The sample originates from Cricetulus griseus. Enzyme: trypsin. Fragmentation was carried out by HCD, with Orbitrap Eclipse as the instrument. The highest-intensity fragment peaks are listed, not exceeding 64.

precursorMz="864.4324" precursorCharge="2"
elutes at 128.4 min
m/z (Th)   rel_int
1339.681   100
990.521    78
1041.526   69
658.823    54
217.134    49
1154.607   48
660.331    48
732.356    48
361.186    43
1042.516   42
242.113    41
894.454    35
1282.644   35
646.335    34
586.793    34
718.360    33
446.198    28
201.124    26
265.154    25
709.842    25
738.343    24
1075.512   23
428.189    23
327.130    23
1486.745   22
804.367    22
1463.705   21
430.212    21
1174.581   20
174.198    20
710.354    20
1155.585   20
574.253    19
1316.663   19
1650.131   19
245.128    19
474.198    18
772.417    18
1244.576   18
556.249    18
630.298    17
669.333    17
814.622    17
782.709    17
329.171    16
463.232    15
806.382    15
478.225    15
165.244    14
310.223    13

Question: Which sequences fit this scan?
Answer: SGPFGQIFRPDNFVF [0.99]

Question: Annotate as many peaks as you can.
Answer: 217.134 [internal PF-CO]; 242.113 [b3]; 245.128 [internal PF]; 265.154 [y2]; 327.130 [internal PDN]; 361.186 [internal NFV]; 428.189 [b5-H2O]; 446.198 [b5]; 474.198 [internal PDNF]; 556.249 [b6-H2O]; 574.253 [b6]; 658.823 [b12++]; 669.333 [b7-H2O]; 732.356 [b13++]; 738.343 [y6]; 894.454 [y7]; 990.521 [b9]; 1041.526 [y8]; 1154.607 [y9]; 1282.644 [y10]; 1316.663 [b12]; 1339.681 [y11]; 1463.705 [b13]; 1486.745 [y12]

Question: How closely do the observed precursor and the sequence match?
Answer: From the calculated m/z, 864.4306, an error of +2.0 ppm follows.

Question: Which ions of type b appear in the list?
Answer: b3, b5, b6, b9, b12 and b13.